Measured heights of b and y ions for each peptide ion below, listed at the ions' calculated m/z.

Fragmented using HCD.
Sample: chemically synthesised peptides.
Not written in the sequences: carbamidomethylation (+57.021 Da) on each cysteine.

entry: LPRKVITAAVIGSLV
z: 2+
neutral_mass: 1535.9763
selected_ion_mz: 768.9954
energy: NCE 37
mz_array: [118.086,211.144,231.170,318.202,404.774,440.292,475.811,488.308,495.340,525.345,581.887,594.409,610.398,653.914,707.493,808.540,879.577,950.615,1049.683,1162.767,1219.788,1306.821]
intensity_array: [20,1000,150,20,20,140,490,50,40,460,50,70,30,20,100,50,90,310,320,70,50,40]
label: ["y(1)","b(2)","y(2)","y(3)","b(7)²⁺","b(8)²⁺","b(9)²⁺","y(5)","b(4)","b(10)²⁺","b(11)²⁺","b(5)","b(12)²⁺","b(13)²⁺","b(6)","b(7)","b(8)","b(9)","b(10)","b(11)","b(12)","b(13)"]

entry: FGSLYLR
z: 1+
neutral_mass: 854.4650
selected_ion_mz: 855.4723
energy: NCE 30
mz_array: [175.119,292.129,405.213,451.266,568.277]
intensity_array: [1000,300,180,150,250]
label: ["y(1)","b(3)","b(4)","y(3)","b(5)"]

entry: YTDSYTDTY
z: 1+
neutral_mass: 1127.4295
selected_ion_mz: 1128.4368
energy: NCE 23
mz_array: [265.118,283.129,380.145,398.156,467.177,499.203,630.241,662.267,731.288,749.299,846.315,864.326,947.363,965.373]
intensity_array: [90,80,170,30,370,150,490,230,490,120,1000,100,970,40]
label: ["b(2)","y(2)","b(3)","y(3)","b(4)","y(4)","b(5)","y(5)","b(6)","y(6)","b(7)","y(7)","b(8)","y(8)"]

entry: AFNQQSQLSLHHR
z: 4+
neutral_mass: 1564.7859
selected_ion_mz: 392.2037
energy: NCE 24
mz_array: [175.119,219.113,225.122,254.817,281.664,312.178,325.180,326.514,333.156,381.722,445.751,449.237,449.901,461.214,489.267,498.924,553.297,562.321,589.273,617.326,649.353,674.347,676.305,762.437,890.495]
intensity_array: [220,280,150,20,110,360,470,20,170,940,220,370,30,270,1000,20,110,150,110,20,410,20,20,200,20]
label: ["y(1)","b(2)","y(3)²⁺","y(6)³⁺","y(4)²⁺","y(2)","y(5)²⁺","y(8)³⁺","b(3)","y(6)²⁺","y(7)²⁺","y(3)","y(11)³⁺","b(4)","y(8)²⁺","y(12)³⁺","y(9)²⁺","y(4)","b(5)","y(10)²⁺","y(5)","y(11)²⁺","b(6)","y(6)","y(7)"]

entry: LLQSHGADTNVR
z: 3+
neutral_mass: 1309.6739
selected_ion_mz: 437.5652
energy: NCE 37
mz_array: [175.119,227.175,274.187,388.230,435.215,478.731,489.278,542.760,599.302,604.305,675.342,732.363,869.422,956.454]
intensity_array: [220,50,60,50,480,100,520,20,30,150,190,1000,170,160]
label: ["y(1)","b(2)","y(2)","y(3)","y(8)²⁺","y(9)²⁺","y(4)","y(10)²⁺","y(11)²⁺","y(5)","y(6)","y(7)","y(8)","y(9)"]

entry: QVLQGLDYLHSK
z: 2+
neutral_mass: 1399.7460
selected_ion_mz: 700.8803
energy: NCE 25
mz_array: [147.113,228.134,234.145,341.218,371.204,469.277,484.288,530.775,587.317,627.828,636.851,647.351,754.409,762.378,875.462,932.484,1060.542,1167.616,1173.626]
intensity_array: [125,750,292,375,292,125,125,167,375,42,83,250,42,333,167,1000,375,42,792]
label: ["y(1)","b(2)","y(2)","b(3)","y(3)","b(4)","y(4)","y(9)²⁺","y(10)²⁺","b(11)²⁺","y(11)²⁺","y(5)","b(7)","y(6)","y(7)","y(8)","y(9)","b(10)","y(10)"]

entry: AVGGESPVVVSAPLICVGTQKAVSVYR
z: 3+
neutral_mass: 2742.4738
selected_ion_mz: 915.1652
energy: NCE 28
mz_array: [171.113,175.119,285.156,338.182,414.198,501.230,524.283,604.343,684.359,694.388,697.352,796.420,822.483,845.969,881.488,895.488,925.004,974.538,1024.072,1025.554,1051.589,1073.606,1108.611,1110.606,1122.133,1150.610,1165.649,1207.679,1287.191,1367.710,1480.794,1690.931,1849.000]
intensity_array: [103,207,69,69,138,241,138,69,138,103,103,207,34,586,345,103,655,931,517,103,69,138,241,69,1000,103,241,138,103,241,69,345,103]
label: ["b(2)","y(1)","b(4)","y(2)","b(5)","b(6)","y(4)","y(11)²⁺","y(12)²⁺","y(6)","b(8)","b(9)","y(7)","y(15)²⁺","y(16)²⁺","b(10)","y(17)²⁺","y(18)²⁺","y(19)²⁺","b(21)²⁺","y(9)","y(20)²⁺","y(10)","b(23)²⁺","y(21)²⁺","b(13)","y(22)²⁺","y(11)","y(25)²⁺","y(12)","y(13)","y(15)","y(17)"]